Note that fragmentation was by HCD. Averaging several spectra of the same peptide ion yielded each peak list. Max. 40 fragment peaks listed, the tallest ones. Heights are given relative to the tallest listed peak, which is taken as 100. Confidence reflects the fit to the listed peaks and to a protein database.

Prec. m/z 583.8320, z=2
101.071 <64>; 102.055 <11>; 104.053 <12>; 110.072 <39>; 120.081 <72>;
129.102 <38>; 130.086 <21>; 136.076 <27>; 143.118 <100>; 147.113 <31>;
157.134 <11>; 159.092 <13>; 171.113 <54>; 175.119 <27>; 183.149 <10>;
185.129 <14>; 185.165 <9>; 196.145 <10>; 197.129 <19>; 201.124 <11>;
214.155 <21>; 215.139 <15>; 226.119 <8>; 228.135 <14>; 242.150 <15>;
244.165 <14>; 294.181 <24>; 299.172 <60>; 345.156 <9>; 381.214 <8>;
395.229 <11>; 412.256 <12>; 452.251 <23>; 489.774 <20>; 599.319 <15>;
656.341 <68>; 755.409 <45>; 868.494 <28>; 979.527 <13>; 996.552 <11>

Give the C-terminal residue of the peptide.
Lysine, symbol K.

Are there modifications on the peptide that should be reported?
None.

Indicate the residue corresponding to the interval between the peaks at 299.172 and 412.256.
Gap 113.084: leucine or isoleucine (L/I), residue mass 113.084.

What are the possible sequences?
AVQLVGFGTFK, 0.99

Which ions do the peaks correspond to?
- 143.118: a2
- 120.081: immonium F
- 656.341: y6
- 101.071: immonium Q
- 299.172: b3
- 171.113: b2
- 755.409: y7
- 129.102: y1-H2O
- 147.113: y1
- 868.494: y8
- 294.181: y2
- 452.251: y4
- 130.086: y1-NH3
- 214.155: int(QL-CO)
- 489.774: y9-H2O^2
- 242.150: int(QL)
- 599.319: y5
- 228.135: int(VQ)
- 979.527: y9-NH3
- 412.256: b4
- 395.229: y3
- 996.552: y9

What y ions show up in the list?
y1, y2, y3, y4, y5, y6, y7, y8 and y9.

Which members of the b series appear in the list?
b2, b3 and b4.